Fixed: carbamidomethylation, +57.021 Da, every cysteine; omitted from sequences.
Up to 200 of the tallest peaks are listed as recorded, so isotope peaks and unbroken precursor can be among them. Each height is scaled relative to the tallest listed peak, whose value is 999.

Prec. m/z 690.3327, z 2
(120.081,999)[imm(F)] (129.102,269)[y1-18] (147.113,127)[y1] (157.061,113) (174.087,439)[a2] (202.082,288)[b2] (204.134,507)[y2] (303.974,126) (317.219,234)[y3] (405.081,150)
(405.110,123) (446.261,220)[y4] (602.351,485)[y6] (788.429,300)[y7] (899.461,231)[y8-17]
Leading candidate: NSFDQWGVELGK
Estimated confidence: 0.99
Chemical formula: C62H90N16O20
Mass error: -0.6 ppm
Bonds covered: 7 of 11
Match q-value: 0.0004
Protein: Glucose-6-phosphate isomerase (GPI, P06744)
Residues: 508-519
Protein's organism: Homo sapiens
Observed mass: 1378.651 Da
Peptide ends: one end was not made by the enzyme

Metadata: Biological source: Homo sapiens. Neutrophils in RPMI with 2% AB serum stimulated 4 h; NETs released by micrococcal nuclease, captured on Strataclean beads, on-bead trypsin digestion; nanoLC C18 1 h gradient, Q Exactive HF positive DDA top-10 HCD, label-free quantification. Sample conditions: material: neutrophil extracellular trap proteins (nuclease-released); treatment: A23187 (calcium ionophore); dose: 3.8 µM; time: 4 h stimulation; medium: RPMI 1640 with 2% human AB serum. Digestion of the proteins employed trypsin.